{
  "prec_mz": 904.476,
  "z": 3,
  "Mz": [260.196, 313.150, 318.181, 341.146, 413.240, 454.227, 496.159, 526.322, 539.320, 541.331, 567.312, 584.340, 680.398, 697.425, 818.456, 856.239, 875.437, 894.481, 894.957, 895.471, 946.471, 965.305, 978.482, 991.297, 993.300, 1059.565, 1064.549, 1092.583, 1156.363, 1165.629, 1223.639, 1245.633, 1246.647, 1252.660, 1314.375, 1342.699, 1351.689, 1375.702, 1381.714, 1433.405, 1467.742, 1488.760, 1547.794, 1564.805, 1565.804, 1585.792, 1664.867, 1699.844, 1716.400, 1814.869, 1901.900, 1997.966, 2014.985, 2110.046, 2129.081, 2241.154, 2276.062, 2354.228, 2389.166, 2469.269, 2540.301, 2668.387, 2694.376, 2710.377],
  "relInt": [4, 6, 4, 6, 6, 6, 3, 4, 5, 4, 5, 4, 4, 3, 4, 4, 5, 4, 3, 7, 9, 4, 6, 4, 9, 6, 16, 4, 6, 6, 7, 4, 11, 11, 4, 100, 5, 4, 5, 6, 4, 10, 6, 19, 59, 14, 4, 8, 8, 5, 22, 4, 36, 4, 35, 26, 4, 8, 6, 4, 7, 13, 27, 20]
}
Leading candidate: [+43.0058]-KADLLIISDNPHQMDAFKLEEIK
Posterior probability: 85%
Mods: carbamylation on the N-terminus
Calculated monoisotopic mass: 2710.4000 Da
Explained intensity: 47%
Bonds covered: 14 of 22
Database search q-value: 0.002
Observed mass: 2710.406 Da
Stretches of unproven order: P11-H12, D15-E21, I22-K23
Matched peaks:
  1342.699 b12-H2O+
  2014.985 y17+
  2241.154 y19+
  1901.900 y16+
  1064.549 y18++
  1585.792 y13+
  1488.760 b13+
  2354.228 y20+
  1699.844 y14+
  2540.301 y22+
  454.227 b4-NH3+
  413.240 int(ADLL)
  341.146 b3-NH3+
  1814.869 y15+
  1351.689 y11+
  567.312 b5-NH3+
  1092.583 y9+
  2469.269 y21+
  2110.046 y18-H2O+
  680.398 b6-NH3+
  260.196 y2+
  584.340 b5+
  1997.966 y17-NH3+
  697.425 b6+

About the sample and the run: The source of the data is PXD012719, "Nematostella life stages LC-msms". The sample analysed here came from Nematostella vectensis. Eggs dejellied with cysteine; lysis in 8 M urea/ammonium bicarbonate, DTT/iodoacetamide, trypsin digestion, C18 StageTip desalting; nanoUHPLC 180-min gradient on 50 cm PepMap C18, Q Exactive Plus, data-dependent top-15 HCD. Protein cleavage by trypsin. Fragment m/z values are singly charged equivalents where a charge could be assigned, and as recorded otherwise.